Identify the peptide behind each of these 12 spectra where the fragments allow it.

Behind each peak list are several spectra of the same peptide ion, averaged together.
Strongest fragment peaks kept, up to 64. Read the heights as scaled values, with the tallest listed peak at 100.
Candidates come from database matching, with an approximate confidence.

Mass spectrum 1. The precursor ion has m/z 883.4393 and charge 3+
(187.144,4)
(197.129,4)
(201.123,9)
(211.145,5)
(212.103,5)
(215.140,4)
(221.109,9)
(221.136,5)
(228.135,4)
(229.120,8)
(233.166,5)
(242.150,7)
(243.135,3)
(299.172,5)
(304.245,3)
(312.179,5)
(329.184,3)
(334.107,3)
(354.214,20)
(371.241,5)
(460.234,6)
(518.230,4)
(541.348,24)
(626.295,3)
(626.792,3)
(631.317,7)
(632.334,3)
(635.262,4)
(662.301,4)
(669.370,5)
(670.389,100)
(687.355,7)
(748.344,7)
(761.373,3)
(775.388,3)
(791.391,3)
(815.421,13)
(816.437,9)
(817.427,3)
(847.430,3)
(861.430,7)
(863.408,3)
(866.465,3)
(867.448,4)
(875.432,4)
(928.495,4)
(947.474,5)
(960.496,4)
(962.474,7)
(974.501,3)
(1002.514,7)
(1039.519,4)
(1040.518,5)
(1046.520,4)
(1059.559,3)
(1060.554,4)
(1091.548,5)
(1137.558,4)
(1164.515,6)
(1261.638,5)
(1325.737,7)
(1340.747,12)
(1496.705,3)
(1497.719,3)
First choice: PMAVNGQVEILPMMYLALSYDHR (0.90)
Elemental formula: C118H186N30O33S3
Monoisotopic mass: 2647.2961 Da
Cleavages seen: 6 of 22
Taxon: Escherichia coli
Stretches of unproven order: P1-I10, P12-M14, A17-D21, H22-R23
Fragment assignments: 312.179: y2; 626.295: y10-NH3^2+; 626.792: y10-NH3^2+ isotope; 861.430: y7; 974.501: y8; 1039.519: b10; 1040.518: b10 isotope; 1137.558: y9; 1496.705: y12; 1497.719: y12 isotope

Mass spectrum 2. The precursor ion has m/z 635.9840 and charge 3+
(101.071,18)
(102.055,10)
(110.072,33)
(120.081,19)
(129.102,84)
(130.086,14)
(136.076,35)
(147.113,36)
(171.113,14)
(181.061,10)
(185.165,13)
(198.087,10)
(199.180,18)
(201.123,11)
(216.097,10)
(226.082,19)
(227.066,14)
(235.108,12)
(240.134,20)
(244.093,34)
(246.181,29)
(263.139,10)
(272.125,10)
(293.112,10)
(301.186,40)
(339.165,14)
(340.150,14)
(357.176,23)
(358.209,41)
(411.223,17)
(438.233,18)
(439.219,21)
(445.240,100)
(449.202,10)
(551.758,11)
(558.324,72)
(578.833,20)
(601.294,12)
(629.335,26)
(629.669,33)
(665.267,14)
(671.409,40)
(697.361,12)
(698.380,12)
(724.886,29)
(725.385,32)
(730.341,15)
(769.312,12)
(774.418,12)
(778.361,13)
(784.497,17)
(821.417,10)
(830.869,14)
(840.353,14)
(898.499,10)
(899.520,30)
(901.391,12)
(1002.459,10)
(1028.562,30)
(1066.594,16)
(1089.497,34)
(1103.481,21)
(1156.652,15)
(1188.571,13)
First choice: PPEAMENAPASLHSLDVK (0.90)
Elemental formula: C82H132N22O28S
Monoisotopic mass: 1904.9302 Da
Cleavages seen: 6 of 17
Taxon: Escherichia coli
Stretches of unproven order: P1-N7, P9-A10, S11-L12, H13-D16
Fragment assignments: 102.055: imm E; 110.072: imm H; 129.102: y1-H2O; 130.086: y1-NH3; 147.113: y1; 246.181: y2; 698.380: y6; 769.312: b7; 840.353: b8; 898.499: y8; 1066.594: y10

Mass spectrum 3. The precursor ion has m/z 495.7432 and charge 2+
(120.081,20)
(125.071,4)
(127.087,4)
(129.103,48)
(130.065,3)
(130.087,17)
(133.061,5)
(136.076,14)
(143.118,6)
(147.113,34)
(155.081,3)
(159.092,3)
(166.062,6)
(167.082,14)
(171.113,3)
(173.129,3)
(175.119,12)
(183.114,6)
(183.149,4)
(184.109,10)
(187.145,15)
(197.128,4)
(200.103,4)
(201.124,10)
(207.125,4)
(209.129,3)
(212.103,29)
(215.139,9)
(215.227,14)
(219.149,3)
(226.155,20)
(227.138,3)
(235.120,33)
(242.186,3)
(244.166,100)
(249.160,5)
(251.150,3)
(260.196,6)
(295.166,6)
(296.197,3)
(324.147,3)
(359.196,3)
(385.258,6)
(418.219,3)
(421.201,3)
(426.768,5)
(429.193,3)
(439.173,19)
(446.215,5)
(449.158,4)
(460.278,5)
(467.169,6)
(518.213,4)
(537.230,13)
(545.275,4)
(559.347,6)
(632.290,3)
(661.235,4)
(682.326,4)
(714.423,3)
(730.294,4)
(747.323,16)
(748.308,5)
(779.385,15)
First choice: PNPHWDPK (0.99)
Elemental formula: C46H63N13O12
Monoisotopic mass: 989.4719 Da
Cleavages seen: 6 of 7
Taxon: Escherichia coli
Stretches of unproven order: P1-N2
Fragment assignments: 129.103: y1-H2O; 130.087: y1-NH3; 147.113: y1; 159.092: imm W; 184.109: a2; 212.103: b2; 226.155: y2-H2O; 227.138: y2-NH3; 244.166: y2; 359.196: y3; 418.219: a4; 421.201: int(PHW); 429.193: b4-NH3; 439.173: int(HWD); 446.215: b4; 545.275: y4; 632.290: b5; 682.326: y5; 730.294: b6-NH3; 747.323: b6; 779.385: y6

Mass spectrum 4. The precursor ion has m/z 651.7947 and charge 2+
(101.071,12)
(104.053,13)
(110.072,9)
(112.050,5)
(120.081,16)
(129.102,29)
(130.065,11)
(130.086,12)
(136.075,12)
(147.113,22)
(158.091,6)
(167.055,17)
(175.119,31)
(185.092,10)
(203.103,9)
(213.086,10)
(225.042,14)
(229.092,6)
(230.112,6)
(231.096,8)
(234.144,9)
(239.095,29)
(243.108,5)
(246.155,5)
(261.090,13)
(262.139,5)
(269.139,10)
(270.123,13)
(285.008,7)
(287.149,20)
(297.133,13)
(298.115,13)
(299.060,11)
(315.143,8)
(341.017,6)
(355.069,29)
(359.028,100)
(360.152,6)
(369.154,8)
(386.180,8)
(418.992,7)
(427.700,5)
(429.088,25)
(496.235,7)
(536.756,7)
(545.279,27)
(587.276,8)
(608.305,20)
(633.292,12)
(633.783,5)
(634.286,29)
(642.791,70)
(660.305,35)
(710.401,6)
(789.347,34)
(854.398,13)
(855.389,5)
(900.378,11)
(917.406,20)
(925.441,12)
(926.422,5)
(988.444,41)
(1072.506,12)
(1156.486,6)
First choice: QWAQEN(+0.98)GNQAR (0.99)
Elemental formula: C53H79N19O20
Monoisotopic mass: 1301.5749 Da
Cleavages seen: 7 of 10
Taxon: Escherichia coli
Stretches of unproven order: Q1-W2, G7-Q9
Fragment assignments: 101.071: a1; 158.091: y1-NH3; 175.119: y1; 246.155: y2; 287.149: a2; 297.133: b2-H2O; 298.115: b2-NH3; 315.143: b2; 369.154: b3-NH3; 386.180: b3; 496.235: b4-H2O; 545.279: y5; 642.791: p-H2O^2+; 660.305: y6; 789.347: y7; 900.378: y8-NH3; 917.406: y8; 988.444: y9

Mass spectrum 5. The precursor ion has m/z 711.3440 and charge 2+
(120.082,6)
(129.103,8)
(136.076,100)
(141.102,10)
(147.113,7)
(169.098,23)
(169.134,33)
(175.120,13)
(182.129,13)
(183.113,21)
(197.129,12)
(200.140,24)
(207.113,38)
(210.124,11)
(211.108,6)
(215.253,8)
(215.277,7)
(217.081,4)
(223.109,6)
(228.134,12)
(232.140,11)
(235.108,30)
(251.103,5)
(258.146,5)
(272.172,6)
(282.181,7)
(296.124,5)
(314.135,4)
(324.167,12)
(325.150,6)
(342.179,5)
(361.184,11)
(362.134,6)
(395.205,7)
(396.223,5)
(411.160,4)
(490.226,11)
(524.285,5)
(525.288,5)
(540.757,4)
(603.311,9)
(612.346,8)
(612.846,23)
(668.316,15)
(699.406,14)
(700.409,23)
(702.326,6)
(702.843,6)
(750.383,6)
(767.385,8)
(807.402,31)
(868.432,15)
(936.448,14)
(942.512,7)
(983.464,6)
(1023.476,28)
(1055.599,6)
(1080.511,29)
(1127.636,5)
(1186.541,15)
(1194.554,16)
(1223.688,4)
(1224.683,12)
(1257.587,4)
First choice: QVNPDTVSWGYR (0.99)
Elemental formula: C63H92N18O20
Monoisotopic mass: 1420.6735 Da
Cleavages seen: 8 of 11
Stretches of unproven order: Q1-V2, S8-W9, G10-Y11
Fragment assignments: 136.076: imm Y; 175.120: y1; 200.140: a2; 210.124: b2-H2O; 211.108: b2-NH3; 228.134: b2; 296.124: int(PDT-H2O); 314.135: int(PDT); 324.167: b3-H2O; 325.150: b3-NH3; 342.179: b3; 395.205: y3; 540.757: y9^2+; 668.316: y5; 767.385: y6; 868.432: y7; 983.464: y8; 1080.511: y9; 1194.554: y10

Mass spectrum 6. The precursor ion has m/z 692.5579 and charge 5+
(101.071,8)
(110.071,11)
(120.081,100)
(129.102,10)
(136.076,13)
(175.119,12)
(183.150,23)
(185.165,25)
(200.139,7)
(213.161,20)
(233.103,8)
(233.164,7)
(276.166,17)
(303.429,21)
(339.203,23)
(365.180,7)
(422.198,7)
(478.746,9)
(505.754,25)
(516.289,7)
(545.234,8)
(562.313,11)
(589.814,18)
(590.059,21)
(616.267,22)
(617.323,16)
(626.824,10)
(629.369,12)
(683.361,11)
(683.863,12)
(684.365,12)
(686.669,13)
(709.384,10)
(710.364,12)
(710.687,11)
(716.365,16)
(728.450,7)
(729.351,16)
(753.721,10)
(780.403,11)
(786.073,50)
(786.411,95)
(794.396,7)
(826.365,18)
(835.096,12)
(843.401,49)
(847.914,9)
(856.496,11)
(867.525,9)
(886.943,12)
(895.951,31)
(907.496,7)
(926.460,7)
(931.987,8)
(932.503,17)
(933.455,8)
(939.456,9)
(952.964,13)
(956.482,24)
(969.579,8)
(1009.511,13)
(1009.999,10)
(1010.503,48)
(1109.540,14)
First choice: PQGFDALNLFPLQINPHFTNALPEGHKGETR (0.90)
Elemental formula: C157H236N44O45
Monoisotopic mass: 3457.7531 Da
Cleavages seen: 13 of 30
Taxon: Escherichia coli
Stretches of unproven order: P1-D5, L12-Q13, P16-L22, P23-E29
Fragment assignments: 101.071: imm Q; 110.071: imm H; 120.081: imm F; 175.119: y1; 276.166: y2; 339.203: int(PLQ); 505.754: y9^2+; 545.234: b5; 616.267: b6; 709.384: y6-H2O; 710.364: y6-NH3; 729.351: b7; 753.721: y20^3+; 786.073: y21^3+; 786.411: y21^3+ isotope; 826.365: b8-NH3; 835.096: y22^3+; 843.401: b8; 886.943: y16-H2O^2+; 895.951: y16^2+; 939.456: b9-NH3; 952.964: y17^2+; 956.482: b9; 1009.511: y18^2+; 1009.999: y18^2+ isotope; 1010.503: y9

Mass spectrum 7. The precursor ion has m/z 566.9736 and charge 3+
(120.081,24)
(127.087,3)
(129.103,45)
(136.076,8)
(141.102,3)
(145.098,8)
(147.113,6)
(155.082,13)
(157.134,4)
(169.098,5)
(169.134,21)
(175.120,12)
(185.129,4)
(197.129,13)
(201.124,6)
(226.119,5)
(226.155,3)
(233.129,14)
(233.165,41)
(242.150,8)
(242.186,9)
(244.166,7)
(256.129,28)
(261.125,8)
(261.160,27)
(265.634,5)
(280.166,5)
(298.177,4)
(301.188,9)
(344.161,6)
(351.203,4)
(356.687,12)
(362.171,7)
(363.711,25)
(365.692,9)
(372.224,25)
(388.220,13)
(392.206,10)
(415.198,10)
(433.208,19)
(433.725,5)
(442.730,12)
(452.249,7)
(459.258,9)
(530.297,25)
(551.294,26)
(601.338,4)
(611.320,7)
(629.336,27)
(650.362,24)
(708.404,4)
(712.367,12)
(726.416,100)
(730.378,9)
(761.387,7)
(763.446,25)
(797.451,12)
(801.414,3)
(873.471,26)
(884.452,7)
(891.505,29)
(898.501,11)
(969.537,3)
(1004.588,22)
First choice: PYTAPVTATAPVAASGPK (0.99)
Elemental formula: C77H123N19O24
Monoisotopic mass: 1697.8988 Da
Cleavages seen: 14 of 17
Stretches of unproven order: P1-Y2, P5-V6, P11-V12
Fragment assignments: 129.103: y1-H2O; 136.076: imm Y; 147.113: y1; 226.155: y2-H2O; 233.129: a2; 242.150: int(VAA); 244.166: y2; 261.125: b2; 280.166: int(PVT-H2O); 298.177: int(PVT); 301.188: y3; 344.161: b3-H2O; 362.171: b3; 363.711: y8^2+; 388.220: y4; 415.198: b4-H2O; 433.208: b4; 459.258: y5; 530.297: y6; 601.338: a6; 611.320: b6-H2O; 629.336: b6; 708.404: y8-H2O; 712.367: b7-H2O; 726.416: y8; 730.378: b7; 797.451: y9; 801.414: b8; 884.452: b9-H2O; 898.501: y10; 969.537: y11

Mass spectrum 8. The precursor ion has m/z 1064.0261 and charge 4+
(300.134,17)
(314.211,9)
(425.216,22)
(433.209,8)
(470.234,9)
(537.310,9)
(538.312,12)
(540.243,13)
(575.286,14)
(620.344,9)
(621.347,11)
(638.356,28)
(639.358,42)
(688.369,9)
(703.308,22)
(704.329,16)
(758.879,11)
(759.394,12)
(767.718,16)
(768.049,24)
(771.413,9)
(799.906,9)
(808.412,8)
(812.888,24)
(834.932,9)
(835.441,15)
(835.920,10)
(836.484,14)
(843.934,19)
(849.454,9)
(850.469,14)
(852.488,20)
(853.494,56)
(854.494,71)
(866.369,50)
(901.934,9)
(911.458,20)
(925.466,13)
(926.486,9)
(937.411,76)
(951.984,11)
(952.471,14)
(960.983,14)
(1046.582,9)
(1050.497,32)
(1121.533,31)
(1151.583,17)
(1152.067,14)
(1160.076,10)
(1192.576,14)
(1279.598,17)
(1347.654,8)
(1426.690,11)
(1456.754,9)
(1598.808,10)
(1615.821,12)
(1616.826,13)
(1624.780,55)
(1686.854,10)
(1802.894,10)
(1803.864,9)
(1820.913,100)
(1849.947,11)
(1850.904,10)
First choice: QIADDYQQALRDVVAYAVQN(+0.98)GIPVPTFSAAIAYYDSYR (0.90)
Elemental formula: C193H286N48O61
Monoisotopic mass: 4252.0753 Da
Cleavages seen: 17 of 37
Stretches of unproven order: Q1-V13, V18-I22, P23-V24, P25-T26, S36-R38
Fragment assignments: 425.216: y3; 433.209: int(PTFS); 540.243: y4; 575.286: int(PTFSAA); 703.308: y5; 758.879: b13^2+; 799.906: b14-NH3^2+; 808.412: b14^2+; 812.888: y14^2+; 834.932: b15-H2O^2+; 835.441: b15-H2O^2+ isotope; 843.934: b15^2+; 866.369: y6; 901.934: y16-H2O^2+; 925.466: b16^2+; 937.411: y7; 951.984: b17-H2O^2+; 952.471: b17-NH3^2+; 960.983: b17^2+; 1050.497: y8; 1121.533: y9; 1151.583: b21-H2O^2+; 1152.067: b21-NH3^2+; 1192.576: y10; 1279.598: y11; 1426.690: y12; 1598.808: b14-NH3; 1615.821: b14; 1616.826: b14 isotope; 1624.780: y14; 1686.854: b15; 1802.894: y16-H2O; 1803.864: y16-NH3; 1820.913: y16; 1849.947: b16

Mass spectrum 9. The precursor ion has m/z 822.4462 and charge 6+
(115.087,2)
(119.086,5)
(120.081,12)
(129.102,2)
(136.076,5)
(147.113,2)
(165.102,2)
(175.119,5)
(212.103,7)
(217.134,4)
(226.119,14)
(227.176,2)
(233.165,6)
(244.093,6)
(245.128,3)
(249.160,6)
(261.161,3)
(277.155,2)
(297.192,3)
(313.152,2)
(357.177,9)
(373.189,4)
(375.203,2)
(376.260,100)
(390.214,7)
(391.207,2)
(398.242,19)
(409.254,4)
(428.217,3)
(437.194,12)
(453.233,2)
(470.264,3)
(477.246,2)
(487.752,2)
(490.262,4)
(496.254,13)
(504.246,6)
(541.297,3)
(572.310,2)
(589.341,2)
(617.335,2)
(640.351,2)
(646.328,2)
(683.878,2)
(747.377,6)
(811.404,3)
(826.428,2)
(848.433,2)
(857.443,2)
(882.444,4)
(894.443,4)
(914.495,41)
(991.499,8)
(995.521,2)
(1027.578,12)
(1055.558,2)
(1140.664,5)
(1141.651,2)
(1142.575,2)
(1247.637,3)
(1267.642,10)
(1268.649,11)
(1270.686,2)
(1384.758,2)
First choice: PTTLGVATGAQLGITVTTLWAIPGAM(+15.99)ASQFAALAGAC(+57.02)VVGLIVFGVAWGK (0.60)
Fragment assignments: 120.081: imm F; 129.102: y1-H2O; 147.113: y1; 373.189: y3-NH3; 390.214: y3; 470.264: b5; 617.335: y6; 640.351: b7; 747.377: y7-NH3

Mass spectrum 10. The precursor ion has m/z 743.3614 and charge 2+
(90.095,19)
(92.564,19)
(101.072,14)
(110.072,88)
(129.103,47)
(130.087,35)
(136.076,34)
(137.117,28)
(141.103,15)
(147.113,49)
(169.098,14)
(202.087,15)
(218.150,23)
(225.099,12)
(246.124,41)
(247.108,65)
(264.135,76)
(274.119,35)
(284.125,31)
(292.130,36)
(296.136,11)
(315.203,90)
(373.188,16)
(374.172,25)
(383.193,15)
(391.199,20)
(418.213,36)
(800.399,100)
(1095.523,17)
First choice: QYVASHPGEVCPAK (0.99)
Elemental formula: C65H100N18O20S
Monoisotopic mass: 1484.7082 Da
Cleavages seen: 7 of 13
Taxon: Escherichia coli
Stretches of unproven order: Q1-Y2, A4-H6, P7-V10
Fragment assignments: 101.072: a1; 110.072: imm H; 129.103: y1-H2O; 130.087: y1-NH3; 136.076: imm Y; 141.103: int(PA-CO); 147.113: y1; 169.098: int(PA); 218.150: y2; 225.099: int(SH); 264.135: a2; 274.119: b2-H2O; 284.125: int(PGE); 292.130: b2; 296.136: int(ASH); 315.203: y3; 373.188: b3-H2O; 374.172: b3-NH3; 383.193: int(PGEV); 391.199: b3; 418.213: y4; 800.399: y8; 1095.523: y11

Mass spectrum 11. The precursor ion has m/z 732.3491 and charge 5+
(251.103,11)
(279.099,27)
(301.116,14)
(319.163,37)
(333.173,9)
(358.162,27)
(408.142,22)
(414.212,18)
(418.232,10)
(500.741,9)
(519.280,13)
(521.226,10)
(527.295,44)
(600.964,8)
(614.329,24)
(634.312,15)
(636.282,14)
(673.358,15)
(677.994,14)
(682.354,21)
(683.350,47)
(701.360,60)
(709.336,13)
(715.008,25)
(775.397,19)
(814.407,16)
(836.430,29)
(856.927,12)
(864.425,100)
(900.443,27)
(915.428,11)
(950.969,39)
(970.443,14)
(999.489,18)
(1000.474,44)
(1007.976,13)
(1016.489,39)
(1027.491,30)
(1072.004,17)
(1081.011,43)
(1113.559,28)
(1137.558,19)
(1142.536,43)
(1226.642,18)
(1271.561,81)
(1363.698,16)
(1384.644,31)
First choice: RAEGISSYYDELIEMTSYWHLLGEGTHTVN(+0.98)GK (0.99)
Elemental formula: C162H241N41O54S
Monoisotopic mass: 3656.7093 Da
Cleavages seen: 22 of 31
Taxon: Escherichia coli
Stretches of unproven order: R1-G4, D10-E11, G23-E24, G25-H27, N30-K32
Fragment assignments: 251.103: int(SY); 279.099: int(YD); 319.163: y3; 358.162: int(DEL); 408.142: int(YDE); 414.212: b4; 418.232: y4; 500.741: y10^2+; 519.280: y5; 521.226: int(YDEL); 527.295: b5; 614.329: b6; 634.312: y17^3+; 636.282: b11^2+; 673.358: a7; 677.994: y18^3+; 682.354: y13^2+; 683.350: b7-H2O; 701.360: b7; 775.397: y14^2+; 814.407: y8; 836.430: a8; 856.927: y15^2+; 864.425: b8; 900.443: y16^2+; 950.969: y17^2+; 999.489: a9; 1000.474: y10; 1007.976: y18-NH3^2+; 1016.489: y18^2+; 1027.491: b9; 1072.004: y19-H2O^2+; 1081.011: y19^2+; 1113.559: y11; 1137.558: y20^2+; 1226.642: y12; 1271.561: b11; 1363.698: y13; 1384.644: b12

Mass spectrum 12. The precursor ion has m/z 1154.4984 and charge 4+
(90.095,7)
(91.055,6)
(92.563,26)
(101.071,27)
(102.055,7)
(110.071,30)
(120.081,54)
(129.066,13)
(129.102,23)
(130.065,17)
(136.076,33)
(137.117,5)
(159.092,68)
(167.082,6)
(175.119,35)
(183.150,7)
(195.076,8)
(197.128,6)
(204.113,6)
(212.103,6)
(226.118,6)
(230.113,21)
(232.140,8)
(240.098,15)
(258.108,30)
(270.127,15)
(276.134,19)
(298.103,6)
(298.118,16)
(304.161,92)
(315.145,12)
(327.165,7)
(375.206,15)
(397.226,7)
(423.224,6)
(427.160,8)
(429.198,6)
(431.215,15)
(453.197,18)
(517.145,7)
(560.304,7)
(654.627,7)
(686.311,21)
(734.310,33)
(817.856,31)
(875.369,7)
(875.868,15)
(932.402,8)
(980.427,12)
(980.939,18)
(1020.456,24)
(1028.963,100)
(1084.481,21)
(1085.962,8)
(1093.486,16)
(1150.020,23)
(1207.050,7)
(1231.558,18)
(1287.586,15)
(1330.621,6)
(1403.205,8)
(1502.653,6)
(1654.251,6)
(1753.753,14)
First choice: QEWQEEN(+0.98)TLHEWDEGEFQLEPPLDTEEGRAAADEWDER (0.90)
Elemental formula: C199H280N52O76
Monoisotopic mass: 4613.9644 Da
Cleavages seen: 11 of 37
Taxon: Escherichia coli
Stretches of unproven order: Q1-E2, W3-W12, D13-E16, F17-Q18, P21-L23, T25-D33, E34-D36
Fragment assignments: 101.071: a1; 102.055: imm E; 110.071: imm H; 120.081: imm F; 159.092: imm W; 175.119: y1; 230.113: a2; 240.098: b2-H2O; 258.108: b2; 276.134: int(FQ); 304.161: y2; 315.145: int(WQ); 423.224: int(PPLD); 427.160: b3-NH3; 686.311: y18^3+; 734.310: y5; 817.856: y14^2+; 875.369: y15^2+; 875.868: y15^2+ isotope; 1020.456: y18-NH3^2+; 1028.963: y18^2+; 1084.481: y19-H2O^2+; 1093.486: y19^2+; 1150.020: y20^2+; 1287.586: y22^2+; 1502.653: y26^2+

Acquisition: The material is from Escherichia coli. Precursors were fragmented using HCD.